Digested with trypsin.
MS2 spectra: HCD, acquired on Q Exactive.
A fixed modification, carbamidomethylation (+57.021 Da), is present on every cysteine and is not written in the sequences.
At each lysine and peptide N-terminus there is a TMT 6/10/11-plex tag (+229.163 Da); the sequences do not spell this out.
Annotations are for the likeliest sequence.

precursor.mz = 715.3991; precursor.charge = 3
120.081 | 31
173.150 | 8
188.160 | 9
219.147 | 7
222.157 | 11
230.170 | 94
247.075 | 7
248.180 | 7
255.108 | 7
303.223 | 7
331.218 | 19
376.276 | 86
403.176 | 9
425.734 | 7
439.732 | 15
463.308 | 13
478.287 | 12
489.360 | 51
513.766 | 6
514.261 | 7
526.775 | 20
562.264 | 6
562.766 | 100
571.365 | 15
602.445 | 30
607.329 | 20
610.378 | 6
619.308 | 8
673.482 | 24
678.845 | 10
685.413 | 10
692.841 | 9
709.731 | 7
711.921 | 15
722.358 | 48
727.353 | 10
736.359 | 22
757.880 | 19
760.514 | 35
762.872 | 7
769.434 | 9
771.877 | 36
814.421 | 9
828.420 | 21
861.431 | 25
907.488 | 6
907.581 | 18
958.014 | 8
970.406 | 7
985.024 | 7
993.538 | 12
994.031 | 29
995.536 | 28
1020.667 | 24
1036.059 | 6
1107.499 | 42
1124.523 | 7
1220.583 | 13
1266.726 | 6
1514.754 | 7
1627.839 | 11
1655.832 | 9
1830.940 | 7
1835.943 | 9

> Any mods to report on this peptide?
No modifications to list.

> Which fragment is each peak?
{"y1+ +K": 376.276, "y2+ +I": 489.360, "y3+ +L": 602.445, "y4+ +A": 673.482, "y5+ +S": 760.514, "y6+ +F": 907.581, "y7+ +L": 1020.667, "y9+ +MD": 1266.726, "y10++ +R": 711.921, "y11++ +D": 769.434, "y13++ +FE": 907.488, "b1+ +T": 331.218, "b2+ +F": 478.287, "b3+ +E": 607.329, "b4+ +D": 722.358, "b5++ +R": 439.732, "b7+ +MD": 1124.523, "b7++": 562.766, "b8++ +L": 619.308, "b9++ +F": 692.841, "b10++ +S": 736.359, "b11++ +A": 771.877, "b12+ +L": 1655.832, "b12++": 828.420, "b5-NH3+": 861.431, "b7-NH3+": 1107.499, "b8-NH3+": 1220.583, "b10-H2O++": 727.353, "b11-H2O++": 762.872, "a1+": 303.223, "a12+": 1627.839, "p-NH3+++": 709.731, "int(MD)": 247.075, "int(DRM)": 403.176, "imm. F": 120.081, "intact tag": 230.170}

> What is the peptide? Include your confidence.
  TFEDRMDLFSALIK (confidence 0.99)

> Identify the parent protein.
(E3-independent) E2 ubiquitin-conjugating enzyme (UBE2O, Q9C0C9), residues 977 to 990.

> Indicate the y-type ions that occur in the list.
y1, y2, y3, y4, y5, y6, y7, y9, y10, y11 and y13.